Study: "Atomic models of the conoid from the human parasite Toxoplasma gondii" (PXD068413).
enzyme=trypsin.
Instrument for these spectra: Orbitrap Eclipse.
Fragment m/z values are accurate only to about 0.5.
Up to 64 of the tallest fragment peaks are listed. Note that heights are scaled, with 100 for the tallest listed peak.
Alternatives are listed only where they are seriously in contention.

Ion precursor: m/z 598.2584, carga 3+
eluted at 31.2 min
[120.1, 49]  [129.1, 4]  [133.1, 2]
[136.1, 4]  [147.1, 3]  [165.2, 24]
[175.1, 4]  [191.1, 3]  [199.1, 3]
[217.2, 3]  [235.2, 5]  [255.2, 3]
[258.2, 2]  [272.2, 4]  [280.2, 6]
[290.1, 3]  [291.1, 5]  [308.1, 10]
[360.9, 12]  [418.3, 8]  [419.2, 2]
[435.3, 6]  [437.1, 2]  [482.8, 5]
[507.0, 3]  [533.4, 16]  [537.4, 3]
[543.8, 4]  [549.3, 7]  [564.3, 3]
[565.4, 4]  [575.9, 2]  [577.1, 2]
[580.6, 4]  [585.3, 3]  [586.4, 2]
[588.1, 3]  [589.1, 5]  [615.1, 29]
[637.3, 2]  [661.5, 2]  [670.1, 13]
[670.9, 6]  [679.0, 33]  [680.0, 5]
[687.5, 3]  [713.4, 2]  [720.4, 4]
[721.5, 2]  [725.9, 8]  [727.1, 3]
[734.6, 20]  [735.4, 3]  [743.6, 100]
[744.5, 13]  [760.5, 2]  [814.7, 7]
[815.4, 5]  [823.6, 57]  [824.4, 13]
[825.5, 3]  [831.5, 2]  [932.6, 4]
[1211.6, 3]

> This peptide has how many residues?
Residues: 13.

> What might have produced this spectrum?
FC[+57.0215]EQYTEDREYPR, confident

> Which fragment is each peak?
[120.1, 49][imm. F]  [129.1, 4][?]  [133.1, 2][?]
[136.1, 4][imm. Y]  [147.1, 3][?]  [165.2, 24][?]
[175.1, 4][y1]  [191.1, 3][?]  [199.1, 3][?]
[217.2, 3][?]  [235.2, 5][?]  [255.2, 3][y2-17]
[258.2, 2][?]  [272.2, 4][y2]  [280.2, 6][a2]
[290.1, 3][b2-18]  [291.1, 5][?]  [308.1, 10][b2]
[360.9, 12][y5^2]  [418.3, 8][?]  [419.2, 2][?]
[435.3, 6][y3]  [437.1, 2][b3]  [482.8, 5][y7^2]
[507.0, 3][?]  [533.4, 16][y8^2]  [537.4, 3][?]
[543.8, 4][?]  [549.3, 7][?]  [564.3, 3][y4]
[565.4, 4][b4]  [575.9, 2][?]  [577.1, 2][?]
[580.6, 4][?]  [585.3, 3][?]  [586.4, 2][?]
[588.1, 3][?]  [589.1, 5][?]  [615.1, 29][y9^2 or b9^2]
[637.3, 2][?]  [661.5, 2][?]  [670.1, 13][y10-18^2 or y10-17^2]
[670.9, 6][?]  [679.0, 33][y10^2]  [680.0, 5][?]
[687.5, 3][?]  [713.4, 2][?]  [720.4, 4][y5]
[721.5, 2][y5 iso1]  [725.9, 8][?]  [727.1, 3][?]
[734.6, 20][y11-18^2]  [735.4, 3][?]  [743.6, 100][y11^2]
[744.5, 13][?]  [760.5, 2][?]  [814.7, 7][?]
[815.4, 5][?]  [823.6, 57][y12^2]  [824.4, 13][?]
[825.5, 3][?]  [831.5, 2][?]  [932.6, 4][?]
[1211.6, 3][?]

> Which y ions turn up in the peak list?
y1, y2, y3, y4, y5, y7, y8, y10, y11 and y12.

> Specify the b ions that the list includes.
b2, b3 and b4.

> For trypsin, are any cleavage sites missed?
Missed after R9; count 1.